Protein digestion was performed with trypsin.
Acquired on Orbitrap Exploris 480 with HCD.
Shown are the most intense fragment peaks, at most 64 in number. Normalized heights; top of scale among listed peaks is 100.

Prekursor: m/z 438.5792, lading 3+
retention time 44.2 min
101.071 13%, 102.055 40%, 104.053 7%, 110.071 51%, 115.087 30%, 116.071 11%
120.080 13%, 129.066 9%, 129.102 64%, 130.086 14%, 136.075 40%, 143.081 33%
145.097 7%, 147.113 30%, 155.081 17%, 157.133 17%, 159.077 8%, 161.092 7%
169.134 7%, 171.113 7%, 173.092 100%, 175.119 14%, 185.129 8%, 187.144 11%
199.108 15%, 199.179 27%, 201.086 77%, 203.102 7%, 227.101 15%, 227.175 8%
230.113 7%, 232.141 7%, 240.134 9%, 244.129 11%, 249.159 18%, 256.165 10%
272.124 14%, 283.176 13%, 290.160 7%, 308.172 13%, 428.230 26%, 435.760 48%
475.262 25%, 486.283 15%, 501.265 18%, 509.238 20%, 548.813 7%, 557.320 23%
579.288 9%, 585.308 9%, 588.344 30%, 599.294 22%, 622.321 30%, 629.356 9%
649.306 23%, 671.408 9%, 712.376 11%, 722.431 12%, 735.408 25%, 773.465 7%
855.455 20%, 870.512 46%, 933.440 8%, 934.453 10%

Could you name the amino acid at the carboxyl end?
Arginine, written R.

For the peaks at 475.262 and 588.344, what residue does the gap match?
Measured gap 113.082 versus residue mass 113.084: a match to leucine or isoleucine (L/I).

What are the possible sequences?
AEAATPK[Carbamidomethyl]IGSVGR
Probability correct: 0.90
Alternatives: -

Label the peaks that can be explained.
173.092 → a2
201.086 → b2
435.760 → y8++
870.512 → y8
102.055 → E immonium
588.344 → y6
475.262 → y5
557.320 → y11++
486.283 → y9++
272.124 → b3
175.119 → y1
244.129 → a3
232.141 → y2
548.813 → y11-NH3++
773.465 → y7

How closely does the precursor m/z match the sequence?
The calculated value is m/z 438.5772, and the resulting error is +4.5 ppm.

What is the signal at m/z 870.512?
The peak at m/z 870.512 belongs to y8, i.e. the last 8 residues (PKIGSVGR), charge 1+.

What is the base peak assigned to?
The signal at m/z 173.092 is annotated a2: the first 2 residues (AE), charge 1+, minus CO.